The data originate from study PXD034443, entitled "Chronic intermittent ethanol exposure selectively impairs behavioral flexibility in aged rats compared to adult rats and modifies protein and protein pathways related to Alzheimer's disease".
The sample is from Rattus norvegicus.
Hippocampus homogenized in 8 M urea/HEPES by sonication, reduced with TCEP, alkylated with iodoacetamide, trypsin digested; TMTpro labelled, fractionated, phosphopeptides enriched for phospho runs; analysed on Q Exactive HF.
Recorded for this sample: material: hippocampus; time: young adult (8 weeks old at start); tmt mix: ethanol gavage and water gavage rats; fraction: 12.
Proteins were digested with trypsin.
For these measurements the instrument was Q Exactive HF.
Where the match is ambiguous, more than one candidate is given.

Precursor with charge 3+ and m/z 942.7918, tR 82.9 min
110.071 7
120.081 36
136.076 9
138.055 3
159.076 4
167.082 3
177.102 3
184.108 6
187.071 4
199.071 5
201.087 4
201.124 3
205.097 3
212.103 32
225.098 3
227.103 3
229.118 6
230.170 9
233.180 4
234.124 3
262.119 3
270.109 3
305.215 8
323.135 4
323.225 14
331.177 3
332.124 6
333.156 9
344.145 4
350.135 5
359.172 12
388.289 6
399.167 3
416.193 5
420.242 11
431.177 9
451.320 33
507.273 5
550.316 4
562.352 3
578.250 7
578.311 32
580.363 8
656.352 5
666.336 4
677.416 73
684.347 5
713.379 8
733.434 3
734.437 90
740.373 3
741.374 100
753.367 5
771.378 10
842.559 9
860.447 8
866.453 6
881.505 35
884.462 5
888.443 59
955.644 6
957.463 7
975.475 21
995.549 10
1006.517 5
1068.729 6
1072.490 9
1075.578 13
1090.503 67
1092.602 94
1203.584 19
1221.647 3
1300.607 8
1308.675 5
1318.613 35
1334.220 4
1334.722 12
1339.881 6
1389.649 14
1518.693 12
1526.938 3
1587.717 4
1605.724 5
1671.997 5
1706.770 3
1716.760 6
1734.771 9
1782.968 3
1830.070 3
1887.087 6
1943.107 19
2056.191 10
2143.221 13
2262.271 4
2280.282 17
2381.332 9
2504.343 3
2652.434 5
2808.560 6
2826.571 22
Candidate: [TMTpro]-DSAYFSDLDAESEPNFGPEK[TMTpro]
Posterior probability: 99%
Mods: a TMTpro tag on the N-terminus and a TMTpro tag on K20
Elemental formula: C113[13C]14H186N24[15N]4O44
Theoretical neutral mass: 2825.3529 Da
Matched intensity: 76%
Bond coverage: 19 of 19
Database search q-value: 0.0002
Protein match: Apoptosis-associated tyrosine kinase (Aatk, A0ABK0M0C0)
Location: 1004-1023
Taxon: Rattus norvegicus
Neutral mass: 2825.354 Da
Residues whose order the peaks leave open: none
Matched peaks:
ion	m/z
b4	741.374
y7	1092.602
y4	734.437
y3	677.416
b7	1090.503
b5	888.443
Imm-F	120.081
y5	881.505
b9	1318.613
y1	451.320
b3	578.311
int PN	212.103
b6	975.475
b8	1203.584
b10	1389.649
y7-17	1075.578
int PNF	359.172
b11	1518.693
b1	420.242
y6	995.549
b7-18	1072.490
int SDLD	431.177
Imm-Y	136.076
b13	1734.771
intact tag	305.215
b9-18	1300.607
a4	713.379
y2	580.363
a5	860.447
b6-18	957.463
b13-18	1716.760
int PN-28	184.108
int FSD-18	332.124
int DL	229.118
b12	1605.724
b2	507.273
y9	1308.675
int FSD	350.135
int PNFG	416.193
int DLD	344.145
b12-18	1587.717
int AE	201.087
a3	550.316
int SA	159.076
int DA	187.071
int NF-28	234.124
int FG-28	177.102
int FG	205.097
y2-18	562.352
int DL-28	201.124
int NF	262.119
y8	1221.647
a13	1706.770
int EP	227.103